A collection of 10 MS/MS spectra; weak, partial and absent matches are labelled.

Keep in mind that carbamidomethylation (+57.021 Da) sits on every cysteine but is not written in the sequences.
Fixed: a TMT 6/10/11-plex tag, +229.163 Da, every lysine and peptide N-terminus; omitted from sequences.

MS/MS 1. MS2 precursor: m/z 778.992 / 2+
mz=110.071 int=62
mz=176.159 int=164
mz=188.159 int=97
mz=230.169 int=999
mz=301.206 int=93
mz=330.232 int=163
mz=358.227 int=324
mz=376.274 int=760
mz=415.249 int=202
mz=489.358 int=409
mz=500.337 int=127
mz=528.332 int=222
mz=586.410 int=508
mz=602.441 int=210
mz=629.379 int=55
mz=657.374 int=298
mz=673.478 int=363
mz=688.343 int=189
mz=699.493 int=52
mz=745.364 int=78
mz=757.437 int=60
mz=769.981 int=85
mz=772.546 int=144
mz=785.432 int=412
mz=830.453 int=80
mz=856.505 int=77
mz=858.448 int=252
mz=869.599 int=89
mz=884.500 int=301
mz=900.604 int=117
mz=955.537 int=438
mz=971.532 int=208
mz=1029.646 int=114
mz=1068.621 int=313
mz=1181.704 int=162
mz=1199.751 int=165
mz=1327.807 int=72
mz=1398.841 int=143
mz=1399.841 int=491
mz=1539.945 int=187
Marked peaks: 376.27 [y1+]; 489.36 [y2+]; 602.44 [y3+]; 358.23 [b1+]; 415.25 [b2+]; 629.38 [b4+]; 330.23 [a1+]; 769.98 [precursor-NH3++]; 230.17 [whole tag]
ID: QGTLVPELLK with an M+1 precursor
Probability correct: 85%
Other contenders: something else 15%
Cleavages seen: 6 of 9
Source protein: Peptidase S54 rhomboid domain-containing protein (NEMVEDRAFT_v1g228143, A7RJJ9)
Precursor neutral mass: 1555.969 Da (M+1 peak)
Order not shown by the fragments: T3-L4, V5-E7

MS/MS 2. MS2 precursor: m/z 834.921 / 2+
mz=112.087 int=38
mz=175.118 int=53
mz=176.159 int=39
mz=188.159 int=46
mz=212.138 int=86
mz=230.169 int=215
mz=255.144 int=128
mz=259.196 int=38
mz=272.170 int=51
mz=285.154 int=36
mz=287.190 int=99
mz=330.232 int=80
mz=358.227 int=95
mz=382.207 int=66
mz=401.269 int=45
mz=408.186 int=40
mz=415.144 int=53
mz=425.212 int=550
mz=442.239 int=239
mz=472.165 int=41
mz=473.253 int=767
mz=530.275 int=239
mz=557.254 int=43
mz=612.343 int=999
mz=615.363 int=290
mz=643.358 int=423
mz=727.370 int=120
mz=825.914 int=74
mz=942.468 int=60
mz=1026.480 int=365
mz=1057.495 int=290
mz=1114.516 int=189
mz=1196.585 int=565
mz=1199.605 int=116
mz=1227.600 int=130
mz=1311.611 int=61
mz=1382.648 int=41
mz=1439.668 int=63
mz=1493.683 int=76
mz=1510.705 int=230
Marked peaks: 175.12 [y1+]; 272.17 [y2+]; 442.24 [y4+]; 612.34 [y6+]; 727.37 [y7+]; 1026.48 [y10+]; 1196.59 [y12+]; 1311.61 [y13+]; 1382.65 [y14+]; 287.19 [b1+]; 358.23 [b2+]; 473.25 [b3+]; 530.28 [b4+]; 643.36 [b5+]; 942.47 [b8+]; 1057.50 [b9+]; 1114.52 [b10+]; 1227.60 [b11+]; 255.14 [y2-NH3+]; 425.21 [y4-NH3+]; 259.20 [a1+]; 330.23 [a2+]; 615.36 [a5+]; 1199.61 [a11+]; 825.91 [precursor-H2O++]; 415.14 [P(+15.99)GED internal]; 472.17 [P(+15.99)GEDG internal]; 112.09 [imm. R-NH3]; 230.17 [whole tag]
ID: GADGLP(+15.99)GEDGIP(+15.99)GPR
Probability correct: 70%
Other contenders: something else 30%
Precursor neutral mass: 1667.827 Da

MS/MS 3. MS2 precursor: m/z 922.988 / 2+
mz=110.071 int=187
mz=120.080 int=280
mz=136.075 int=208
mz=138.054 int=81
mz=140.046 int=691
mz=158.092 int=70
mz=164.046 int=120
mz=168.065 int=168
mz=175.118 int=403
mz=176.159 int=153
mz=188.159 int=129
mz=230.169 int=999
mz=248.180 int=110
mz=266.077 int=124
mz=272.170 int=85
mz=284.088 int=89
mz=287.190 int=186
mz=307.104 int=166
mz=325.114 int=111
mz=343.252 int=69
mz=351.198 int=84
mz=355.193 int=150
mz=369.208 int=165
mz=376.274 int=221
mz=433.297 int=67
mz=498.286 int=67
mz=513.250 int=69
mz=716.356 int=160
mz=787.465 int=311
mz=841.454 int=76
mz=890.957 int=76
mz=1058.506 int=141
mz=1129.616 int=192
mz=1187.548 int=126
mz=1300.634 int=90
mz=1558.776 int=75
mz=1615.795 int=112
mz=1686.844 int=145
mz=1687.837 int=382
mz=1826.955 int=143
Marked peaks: 175.12 [y1+]; 787.47 [y7+]; 1129.62 [y10+]; 1558.78 [y14+]; 287.19 [b1+]; 498.29 [b4+]; 716.36 [b5+]; 1058.51 [b8+]; 1187.55 [b9+]; 1300.63 [b10+]; 158.09 [y1-NH3+]; 230.17 [whole tag]
ID: GPGGW(+31.99)NIDELVASLR
Probability correct: 90%
Cleavages seen: 7 of 14
Source protein: VWFA domain-containing protein (NEMVEDRAFT_v1g207953, A7S7E3)
Precursor neutral mass: 1843.961 Da
Order not shown by the fragments: P2-G4, N6-D8, V11-L14

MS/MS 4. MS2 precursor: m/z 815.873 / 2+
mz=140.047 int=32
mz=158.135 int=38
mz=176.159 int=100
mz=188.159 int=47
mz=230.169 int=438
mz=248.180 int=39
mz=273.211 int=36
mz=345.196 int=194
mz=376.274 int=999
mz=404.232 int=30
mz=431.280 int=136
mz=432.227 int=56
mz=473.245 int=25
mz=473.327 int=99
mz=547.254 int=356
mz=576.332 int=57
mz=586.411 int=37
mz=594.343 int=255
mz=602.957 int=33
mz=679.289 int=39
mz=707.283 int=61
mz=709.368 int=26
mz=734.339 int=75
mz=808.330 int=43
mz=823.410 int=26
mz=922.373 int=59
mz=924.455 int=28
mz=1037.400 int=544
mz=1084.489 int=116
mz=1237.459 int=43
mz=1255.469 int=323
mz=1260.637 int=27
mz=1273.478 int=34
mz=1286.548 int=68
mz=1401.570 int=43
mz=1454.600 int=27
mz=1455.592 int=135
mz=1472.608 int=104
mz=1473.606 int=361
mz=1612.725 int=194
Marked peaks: 376.27 [y1+]; 594.34 [y2+]; 709.37 [y3+]; 823.41 [y4+]; 924.46 [y5+]; 1084.49 [y6+]; 1286.55 [y8+]; 345.20 [b1+]; 432.23 [b2+]; 547.25 [b3+]; 707.28 [b4+]; 808.33 [b5+]; 922.37 [b6+]; 1037.40 [b7+]; 1255.47 [b8+]; 576.33 [y2-H2O+]; 1237.46 [b8-H2O+]; 404.23 [a2+]; 679.29 [a4+]; 230.17 [whole tag]
ID: DSDCTNDW(+31.99)K
Probability correct: 90%
Cleavages seen: 8 of 8
Source protein: WAP domain-containing protein (NEMVEDRAFT_v1g113727, A7SCV5)
Precursor neutral mass: 1629.731 Da
Order not shown by the fragments: none

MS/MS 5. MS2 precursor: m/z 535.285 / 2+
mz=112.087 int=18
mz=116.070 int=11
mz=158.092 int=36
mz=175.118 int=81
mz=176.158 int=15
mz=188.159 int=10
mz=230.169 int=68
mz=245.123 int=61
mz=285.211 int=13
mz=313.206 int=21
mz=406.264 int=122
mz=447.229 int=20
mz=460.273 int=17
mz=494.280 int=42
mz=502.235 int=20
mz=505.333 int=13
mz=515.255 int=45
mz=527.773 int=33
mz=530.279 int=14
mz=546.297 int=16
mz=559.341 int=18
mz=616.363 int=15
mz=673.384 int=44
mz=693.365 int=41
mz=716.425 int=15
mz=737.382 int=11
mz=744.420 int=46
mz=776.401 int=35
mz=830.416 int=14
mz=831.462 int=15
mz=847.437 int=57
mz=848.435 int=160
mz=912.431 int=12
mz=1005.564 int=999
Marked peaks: 175.12 [y1+]; 447.23 [y5+]; 546.30 [y6+]; 693.37 [y7+]; 737.38 [b5+]; 158.09 [y1-NH3+]; 245.12 [y2-NH3+]; 460.27 [b2-CH4SO+]; 559.34 [b3-CH4SO+]; 616.36 [b4-CH4SO+]; 673.38 [b5-CH4SO+]; 744.42 [b6-CH4SO+]; 112.09 [imm. R-NH3]; 230.17 [whole tag]
ID: M(+15.99)FVGGASR
Probability correct: 90%
Cleavages seen: 5 of 7
Source protein: Uncharacterized protein (NEMVEDRAFT_v1g243450, A7S7W7)
Precursor neutral mass: 1068.555 Da
Order not shown by the fragments: A6-S7

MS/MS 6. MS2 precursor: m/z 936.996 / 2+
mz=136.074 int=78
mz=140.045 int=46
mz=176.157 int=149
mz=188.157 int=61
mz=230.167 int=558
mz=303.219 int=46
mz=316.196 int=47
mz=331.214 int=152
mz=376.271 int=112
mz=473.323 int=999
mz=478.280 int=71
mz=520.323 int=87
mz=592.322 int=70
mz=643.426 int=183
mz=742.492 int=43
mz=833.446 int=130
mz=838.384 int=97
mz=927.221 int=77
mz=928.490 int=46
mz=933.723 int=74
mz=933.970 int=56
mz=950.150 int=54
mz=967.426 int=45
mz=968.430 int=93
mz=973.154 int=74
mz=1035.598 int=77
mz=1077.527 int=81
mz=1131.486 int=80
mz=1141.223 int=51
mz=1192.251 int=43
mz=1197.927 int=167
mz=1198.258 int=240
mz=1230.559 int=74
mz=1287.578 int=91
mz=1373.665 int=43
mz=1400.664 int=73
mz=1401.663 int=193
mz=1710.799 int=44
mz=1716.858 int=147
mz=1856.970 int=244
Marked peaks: 376.27 [y1+]; 473.32 [y2+]; 643.43 [y4+]; 742.49 [y5+]; 331.21 [b1+]; 478.28 [b2+]; 592.32 [b3+]; 838.38 [b5+]; 967.43 [b6+]; 303.22 [a1+]; 136.07 [imm. Y]; 230.17 [whole tag]; 968.43 [b6+ isotope]
ID: TFNMDEYVGLPK with an M+1 precursor
Probability correct: 99%
Cleavages seen: 9 of 11
Source protein: Glucosamine-6-phosphate isomerase (NEMVEDRAFT_v1g180131, A7RND1)
Precursor neutral mass: 1871.977 Da (M+1 peak)
Order not shown by the fragments: M4-D5, G9-L10

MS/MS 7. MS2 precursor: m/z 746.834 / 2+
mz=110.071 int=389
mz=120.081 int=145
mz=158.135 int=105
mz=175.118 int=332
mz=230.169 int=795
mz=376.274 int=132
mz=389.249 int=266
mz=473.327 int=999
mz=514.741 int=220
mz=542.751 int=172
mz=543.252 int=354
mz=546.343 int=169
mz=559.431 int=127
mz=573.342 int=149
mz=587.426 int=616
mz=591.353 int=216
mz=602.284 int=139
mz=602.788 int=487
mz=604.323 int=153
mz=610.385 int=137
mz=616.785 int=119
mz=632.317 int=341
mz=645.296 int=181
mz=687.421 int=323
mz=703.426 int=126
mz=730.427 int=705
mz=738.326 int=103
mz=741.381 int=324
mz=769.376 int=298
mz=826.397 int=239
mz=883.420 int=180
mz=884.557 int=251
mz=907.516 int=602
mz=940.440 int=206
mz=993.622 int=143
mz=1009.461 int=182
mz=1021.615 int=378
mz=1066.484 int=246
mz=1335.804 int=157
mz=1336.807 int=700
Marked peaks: 632.32 [b6+]; 769.38 [b7+]; 826.40 [b8+]; 883.42 [b9+]; 940.44 [b10+]; 542.75 [b12++]; 1009.46 [b11-H2O+]; 1066.48 [b12-H2O+]; 604.32 [a6+]; 741.38 [a7+]; 110.07 [imm. H]; 120.08 [imm. F]; 230.17 [whole tag]
ID: GGSGGSHGGGSGFGGE
Probability correct: 85%
Other contenders: something else 15%
Cleavages seen: 6 of 15
Source protein: Keratin, type I cytoskeletal 9 (KRT9, P35527)
Precursor neutral mass: 1491.653 Da
Order not shown by the fragments: G1-S6, S11-G12, F13-E16

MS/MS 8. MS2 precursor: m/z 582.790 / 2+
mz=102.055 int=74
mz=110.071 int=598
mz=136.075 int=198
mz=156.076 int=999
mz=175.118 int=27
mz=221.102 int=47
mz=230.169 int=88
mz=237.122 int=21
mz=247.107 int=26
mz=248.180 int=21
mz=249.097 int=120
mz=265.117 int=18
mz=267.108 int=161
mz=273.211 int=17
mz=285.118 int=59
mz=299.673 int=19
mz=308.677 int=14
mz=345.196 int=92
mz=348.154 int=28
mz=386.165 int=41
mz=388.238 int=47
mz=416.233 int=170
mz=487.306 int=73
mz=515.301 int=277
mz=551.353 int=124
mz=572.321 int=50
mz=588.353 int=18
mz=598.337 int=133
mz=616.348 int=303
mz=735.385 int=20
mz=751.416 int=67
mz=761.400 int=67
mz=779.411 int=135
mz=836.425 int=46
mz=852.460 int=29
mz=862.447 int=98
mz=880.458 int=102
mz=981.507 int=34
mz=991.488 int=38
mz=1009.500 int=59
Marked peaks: 156.08 [y1+]; 285.12 [y2+]; 386.17 [y3+]; 345.20 [b1+]; 416.23 [b2+]; 515.30 [b3+]; 616.35 [b4+]; 779.41 [b5+]; 880.46 [b6+]; 1009.50 [b7+]; 267.11 [y2-H2O+]; 598.34 [b4-H2O+]; 761.40 [b5-H2O+]; 862.45 [b6-H2O+]; 991.49 [b7-H2O+]; 388.24 [a2+]; 487.31 [a3+]; 588.35 [a4+]; 751.42 [a5+]; 852.46 [a6+]; 981.51 [a7+]; 237.12 [TY-CO internal]; 247.11 [TY-H2O internal]; 265.12 [TY internal]; 102.06 [imm. E]; 110.07 [imm. H]; 136.08 [imm. Y]; 230.17 [whole tag]
ID: DAVTYTEH
Probability correct: 99%
Cleavages seen: 7 of 7
Precursor neutral mass: 1163.565 Da
Order not shown by the fragments: none

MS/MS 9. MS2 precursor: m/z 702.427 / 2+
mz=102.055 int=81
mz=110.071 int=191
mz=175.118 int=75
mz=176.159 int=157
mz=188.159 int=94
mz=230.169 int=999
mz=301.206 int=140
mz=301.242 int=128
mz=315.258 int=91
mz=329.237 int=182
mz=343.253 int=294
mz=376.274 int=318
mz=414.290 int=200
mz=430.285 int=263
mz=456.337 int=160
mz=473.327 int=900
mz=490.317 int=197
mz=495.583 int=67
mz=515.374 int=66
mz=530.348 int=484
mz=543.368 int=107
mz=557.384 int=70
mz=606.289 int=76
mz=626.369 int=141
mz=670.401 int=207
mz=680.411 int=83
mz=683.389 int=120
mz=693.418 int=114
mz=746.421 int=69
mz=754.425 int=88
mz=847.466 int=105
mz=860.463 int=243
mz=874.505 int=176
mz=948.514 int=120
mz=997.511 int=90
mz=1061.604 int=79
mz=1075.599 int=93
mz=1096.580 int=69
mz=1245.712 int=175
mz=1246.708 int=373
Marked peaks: 376.27 [y1+]; 490.32 [y3+]; 860.46 [y7+]; 329.24 [b1+]; 430.29 [b2+]; 543.37 [b3+]; 301.24 [a1+]; 515.37 [a3+]; 230.17 [whole tag]
ID: VTLPGTDGGK with an M+1 precursor
Probability correct: 90%
Cleavages seen: 5 of 9
Precursor neutral mass: 1402.839 Da (M+1 peak)
Order not shown by the fragments: P4-D7

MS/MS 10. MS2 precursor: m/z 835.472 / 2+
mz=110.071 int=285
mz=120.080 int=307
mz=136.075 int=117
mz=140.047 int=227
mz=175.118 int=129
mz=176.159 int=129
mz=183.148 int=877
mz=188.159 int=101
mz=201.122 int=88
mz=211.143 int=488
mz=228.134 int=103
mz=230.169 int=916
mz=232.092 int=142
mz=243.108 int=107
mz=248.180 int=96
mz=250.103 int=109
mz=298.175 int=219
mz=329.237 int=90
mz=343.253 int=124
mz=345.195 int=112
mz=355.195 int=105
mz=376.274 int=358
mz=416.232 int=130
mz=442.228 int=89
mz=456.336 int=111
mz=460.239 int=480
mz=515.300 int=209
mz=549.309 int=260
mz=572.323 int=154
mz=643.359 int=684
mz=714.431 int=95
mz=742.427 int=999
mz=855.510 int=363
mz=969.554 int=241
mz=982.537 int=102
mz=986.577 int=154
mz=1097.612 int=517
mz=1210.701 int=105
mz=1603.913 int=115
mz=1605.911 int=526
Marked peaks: 250.10 [y3+]; 460.24 [y5+]; 345.20 [b1+]; 416.23 [b2+]; 515.30 [b3+]; 572.32 [b4+]; 643.36 [b5+]; 742.43 [b6+]; 855.51 [b7+]; 969.55 [b8+]; 1097.61 [b9+]; 1210.70 [b10+]; 232.09 [y3-H2O+]; 442.23 [y5-H2O+]; 714.43 [a6+]; 183.15 [IP-CO internal]; 201.12 [IS internal]; 211.14 [IP internal]; 228.13 [IN internal]; 243.11 [NQ internal]; 298.18 [PIS internal]; 355.20 [PISG internal]; 230.17 [whole tag]
ID: DAVGAVINQIPISGS
Probability correct: 99%
Cleavages seen: 11 of 14
Source protein: Uncharacterized protein (NEMVEDRAFT_v1g207973, A7S7G4)
Precursor neutral mass: 1668.929 Da
Order not shown by the fragments: P11-I12, S13-S15

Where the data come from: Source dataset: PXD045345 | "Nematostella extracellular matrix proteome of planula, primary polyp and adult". The sample was sourced from Nematostella vectensis. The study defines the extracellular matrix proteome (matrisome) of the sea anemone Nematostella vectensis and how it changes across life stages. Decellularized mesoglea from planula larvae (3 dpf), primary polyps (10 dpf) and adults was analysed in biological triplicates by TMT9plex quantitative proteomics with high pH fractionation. Digestion was done with trypsin. Spectrometer: Q Exactive.